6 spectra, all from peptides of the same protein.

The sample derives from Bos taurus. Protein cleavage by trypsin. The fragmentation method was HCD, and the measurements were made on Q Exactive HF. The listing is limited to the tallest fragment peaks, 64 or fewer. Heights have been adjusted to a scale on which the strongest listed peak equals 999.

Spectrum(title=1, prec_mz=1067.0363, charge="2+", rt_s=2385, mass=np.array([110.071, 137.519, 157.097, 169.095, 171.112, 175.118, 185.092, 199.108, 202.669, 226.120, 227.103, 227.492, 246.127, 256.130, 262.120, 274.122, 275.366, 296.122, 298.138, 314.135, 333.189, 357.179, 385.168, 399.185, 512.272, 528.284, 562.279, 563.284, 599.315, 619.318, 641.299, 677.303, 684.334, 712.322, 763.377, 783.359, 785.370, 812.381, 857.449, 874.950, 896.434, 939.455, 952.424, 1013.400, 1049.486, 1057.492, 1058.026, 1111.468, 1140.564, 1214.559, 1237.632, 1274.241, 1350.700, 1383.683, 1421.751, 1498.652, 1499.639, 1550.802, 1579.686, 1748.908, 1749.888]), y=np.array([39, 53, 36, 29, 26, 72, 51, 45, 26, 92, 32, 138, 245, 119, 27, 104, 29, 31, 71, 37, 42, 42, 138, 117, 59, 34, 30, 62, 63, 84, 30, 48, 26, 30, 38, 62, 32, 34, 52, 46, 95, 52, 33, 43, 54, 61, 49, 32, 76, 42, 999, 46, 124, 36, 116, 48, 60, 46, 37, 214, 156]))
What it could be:
  SPAEPTEALPGPESHLTFPR (almost certain, 99%)
Peak annotations:
y1+ +R	175.118
y7+	857.449
y10+ +GPE	1140.564
y11+ +P	1237.632
y11++	619.318
y12+ +L	1350.700
y13+ +A	1421.751
y14+ +E	1550.802
y16+ +PT	1748.908
y16++	874.950
y17++ +E	939.455
b2+ +SP	185.092
b3+ +A	256.130
b4+ +E	385.168
b7+ +PTE	712.322
b8+ +A	783.359
b9+ +L	896.434
y10-NH3++	562.279
a2+	157.097
a4+	357.179
parent-H2O++	1058.026
internal-PA	169.095
internal-PT-CO	171.112
internal-PT	199.108
internal-EP	227.103
internal-PES-H2O	296.122
internal-PAE	298.138
internal-PES	314.135
internal-AEPT	399.185
internal-PTEAL	512.272
immonium H	110.071

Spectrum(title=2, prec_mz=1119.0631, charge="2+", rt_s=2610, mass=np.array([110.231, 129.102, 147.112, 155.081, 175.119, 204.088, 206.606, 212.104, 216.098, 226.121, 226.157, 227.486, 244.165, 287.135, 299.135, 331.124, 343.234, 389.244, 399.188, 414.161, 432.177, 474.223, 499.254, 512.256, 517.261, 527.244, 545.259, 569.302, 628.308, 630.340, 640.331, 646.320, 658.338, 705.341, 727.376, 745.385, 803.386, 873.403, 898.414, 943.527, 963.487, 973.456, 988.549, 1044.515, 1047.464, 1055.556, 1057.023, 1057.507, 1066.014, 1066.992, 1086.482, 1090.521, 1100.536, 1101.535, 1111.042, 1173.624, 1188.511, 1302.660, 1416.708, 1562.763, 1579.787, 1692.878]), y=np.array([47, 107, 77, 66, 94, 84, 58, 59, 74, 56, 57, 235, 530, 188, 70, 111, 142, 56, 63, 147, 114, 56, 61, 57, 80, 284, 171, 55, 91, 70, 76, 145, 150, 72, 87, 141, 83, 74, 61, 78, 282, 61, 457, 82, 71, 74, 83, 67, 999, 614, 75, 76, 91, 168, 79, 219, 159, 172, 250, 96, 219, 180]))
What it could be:
  AGSDTILYNEGQPNSFTVVPK (almost certain, 99%)
Peak annotations:
y1+ +K	147.112
y2+ +P	244.165
y3+ +V	343.234
y9+	988.549
y11+ +GQ	1173.624
y12+ +E	1302.660
y13+ +N	1416.708
y14+ +Y	1579.787
y15+ +L	1692.878
b3+ +AGS	216.098
b4+ +D	331.124
b5+ +T	432.177
b6+ +I	545.259
b7+ +L	658.338
y1-H2O+	129.102
y14-NH3+	1562.763
b5-H2O+	414.161
b6-H2O+	527.244
b7-H2O+	640.331
b8-H2O+	803.386
b10-NH3+	1047.464
a6+	517.261
internal-PN	212.104
internal-PNS	299.135
internal-PNSFTV	646.320

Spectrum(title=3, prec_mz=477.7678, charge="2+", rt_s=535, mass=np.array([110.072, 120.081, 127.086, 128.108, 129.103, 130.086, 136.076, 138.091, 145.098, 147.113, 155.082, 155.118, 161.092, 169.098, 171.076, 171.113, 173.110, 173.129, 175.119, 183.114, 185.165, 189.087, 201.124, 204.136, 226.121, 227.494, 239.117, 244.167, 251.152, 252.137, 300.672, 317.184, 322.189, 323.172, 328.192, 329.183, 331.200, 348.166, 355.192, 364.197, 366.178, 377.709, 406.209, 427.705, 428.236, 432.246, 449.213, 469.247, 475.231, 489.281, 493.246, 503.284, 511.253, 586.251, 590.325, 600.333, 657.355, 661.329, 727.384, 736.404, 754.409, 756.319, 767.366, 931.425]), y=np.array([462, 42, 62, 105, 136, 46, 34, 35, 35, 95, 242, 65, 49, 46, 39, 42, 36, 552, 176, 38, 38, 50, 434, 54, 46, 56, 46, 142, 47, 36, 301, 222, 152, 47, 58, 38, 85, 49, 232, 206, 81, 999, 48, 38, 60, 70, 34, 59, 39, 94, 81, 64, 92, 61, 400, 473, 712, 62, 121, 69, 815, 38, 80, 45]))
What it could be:
  VTPGPATSPK (almost certain, 99%)
Peak annotations:
y1+ +K	147.113
y2+ +P	244.167
y3+ +S	331.200
y4+ +T	432.246
y5+ +A	503.284
y6+ +P	600.333
y6++	300.672
y7+ +G	657.355
y7++	329.183
y8+ +P	754.409
y8++	377.709
y9++ +T	428.236
b2+ +VT	201.124
y1-H2O+	129.103
y1-NH3+	130.086
y8-H2O+	736.404
b2-H2O+	183.114
a2+	173.129
internal-PG-CO	127.086
internal-PG	155.082
internal-TS-CO	161.092
internal-PA	169.098
internal-TS-H2O	171.076
internal-TS	189.087
internal-GPA	226.121
internal-PGP	252.137
internal-PGPA	323.172
internal-PGPATS	511.253

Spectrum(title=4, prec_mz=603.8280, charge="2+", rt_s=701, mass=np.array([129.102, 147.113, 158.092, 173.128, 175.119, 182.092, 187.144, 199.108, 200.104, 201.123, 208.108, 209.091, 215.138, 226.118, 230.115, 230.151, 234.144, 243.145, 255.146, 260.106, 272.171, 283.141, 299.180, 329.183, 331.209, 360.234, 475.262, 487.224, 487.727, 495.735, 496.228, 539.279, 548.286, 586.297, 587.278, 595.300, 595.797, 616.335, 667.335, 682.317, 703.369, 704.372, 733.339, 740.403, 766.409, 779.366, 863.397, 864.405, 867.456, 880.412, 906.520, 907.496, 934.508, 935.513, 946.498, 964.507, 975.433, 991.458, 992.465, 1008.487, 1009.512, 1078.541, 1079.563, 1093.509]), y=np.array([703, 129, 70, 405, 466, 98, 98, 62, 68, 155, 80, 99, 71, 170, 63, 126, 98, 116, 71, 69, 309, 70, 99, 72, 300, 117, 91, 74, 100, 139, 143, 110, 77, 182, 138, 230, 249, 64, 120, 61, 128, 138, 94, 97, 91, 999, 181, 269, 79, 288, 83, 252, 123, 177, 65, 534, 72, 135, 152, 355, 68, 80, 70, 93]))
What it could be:
  KNPTVQGTFSK (almost certain, 99%)
Peak annotations:
y1+ +K	147.113
y2+ +S	234.144
y5+ +GTF	539.279
y6+ +Q	667.335
y7+ +V	766.409
y8+ +T	867.456
y9+ +P	964.507
y10+ +N	1078.541
b2+ +KN	243.145
y1-H2O+	129.102
y9-H2O+	946.498
b2-NH3+	226.118

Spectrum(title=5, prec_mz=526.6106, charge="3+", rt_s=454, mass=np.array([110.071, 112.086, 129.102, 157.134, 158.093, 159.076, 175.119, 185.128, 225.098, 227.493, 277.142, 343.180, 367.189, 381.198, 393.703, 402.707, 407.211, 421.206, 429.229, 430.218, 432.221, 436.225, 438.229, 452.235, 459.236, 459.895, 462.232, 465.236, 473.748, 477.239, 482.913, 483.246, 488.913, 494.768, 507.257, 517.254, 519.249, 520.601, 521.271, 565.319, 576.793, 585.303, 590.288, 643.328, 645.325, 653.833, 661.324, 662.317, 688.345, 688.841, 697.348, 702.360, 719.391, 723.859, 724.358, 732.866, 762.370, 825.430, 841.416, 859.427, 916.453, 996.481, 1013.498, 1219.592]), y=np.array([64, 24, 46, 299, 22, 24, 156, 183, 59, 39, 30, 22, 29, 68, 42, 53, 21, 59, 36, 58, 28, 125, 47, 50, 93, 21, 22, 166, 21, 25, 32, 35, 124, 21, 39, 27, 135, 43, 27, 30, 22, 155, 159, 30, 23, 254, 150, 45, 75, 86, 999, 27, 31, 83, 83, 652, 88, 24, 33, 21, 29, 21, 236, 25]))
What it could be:
  LASHRPGPTAASQER (almost certain, 99%)
Peak annotations:
y1+ +R	175.119
y3+ +QE	432.221
y4+ +S	519.249
y5+ +A	590.288
y6+ +A	661.324
y7+ +T	762.370
y8+ +P	859.427
y8++	430.218
y9+ +G	916.453
y10+ +P	1013.498
y10++	507.257
y11++ +R	585.303
y12++ +H	653.833
y12+++	436.225
y13++ +S	697.348
y13+++	465.236
y14++ +A	732.866
y14+++	488.913
b2+ +LA	185.128
b5+ +SHR	565.319
b7+ +PG	719.391
b10++ +PTA	494.768
b14++	702.360
y1-NH3+	158.093
y8-H2O+	841.416
y8-H2O++	421.206
y10-NH3+	996.481
y11-NH3++	576.793
y12-NH3++	645.325
y13-H2O++	688.345
y13-NH3++	688.841
y14-H2O++	723.859
y14-NH3++	724.358
a2+	157.134
parent-H2O+++	520.601
internal-AS	159.076
internal-SH	225.098
internal-SHR	381.198
internal-ASHR	452.235
immonium H	110.071
immonium R-NH3	112.086

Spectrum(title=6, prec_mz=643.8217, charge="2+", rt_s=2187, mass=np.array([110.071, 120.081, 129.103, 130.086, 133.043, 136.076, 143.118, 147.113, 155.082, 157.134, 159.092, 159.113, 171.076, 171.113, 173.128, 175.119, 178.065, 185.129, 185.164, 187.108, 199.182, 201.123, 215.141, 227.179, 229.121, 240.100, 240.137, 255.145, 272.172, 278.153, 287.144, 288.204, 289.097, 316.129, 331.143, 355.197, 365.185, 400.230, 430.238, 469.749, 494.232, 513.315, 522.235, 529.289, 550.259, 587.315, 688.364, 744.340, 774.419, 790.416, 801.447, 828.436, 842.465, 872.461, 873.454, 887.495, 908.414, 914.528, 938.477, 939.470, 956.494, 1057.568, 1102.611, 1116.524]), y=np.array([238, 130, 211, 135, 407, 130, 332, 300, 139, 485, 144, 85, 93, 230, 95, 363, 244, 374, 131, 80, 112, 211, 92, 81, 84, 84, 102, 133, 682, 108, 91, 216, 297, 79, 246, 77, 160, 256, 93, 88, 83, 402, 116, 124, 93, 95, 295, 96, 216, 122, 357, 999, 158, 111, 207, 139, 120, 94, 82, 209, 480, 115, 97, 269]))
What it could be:
  GLC[Carbamidomethyl]QWELQPR (almost certain, 99%)
Peak annotations:
y1+ +R	175.119
y2+ +P	272.172
y3+ +Q	400.230
y4+ +L	513.315
y6+ +WE	828.436
y7+ +Q	956.494
y8+ +C[Carbamidomethyl]	1116.524
b2+ +GL	171.113
b3+ +C[Carbamidomethyl]	331.143
y2-NH3+	255.145
y7-H2O+	938.477
y7-NH3+	939.470
y7-H2O++	469.749
y8-NH3++	550.259
a2+	143.118
immonium C(cam)	133.043
immonium W	159.092
Probable co-eluting peptide: IASTILTSPDLR (2+, m/z 643.87): b2+ 185.129, y2+ 288.204, y5+ 587.315, y6+ 688.364, y7+ 801.447, y8+ 914.528, y10+ 1102.611

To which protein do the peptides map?
Chromosome 23 C6orf132 homolog (C23H6orf132, A0A3Q1LLX1).

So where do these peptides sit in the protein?
KNPTVQGTFSK (3-13), SPAEPTEALPGPESHLTFPR (279-298), LASHRPGPTAASQER (485-499), VTPGPATSPK (639-648), AGSDTILYNEGQPNSFTVVPK (970-990), GLCQWELQPR (1009-1018).

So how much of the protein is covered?
87 of its 1288 residues (7%).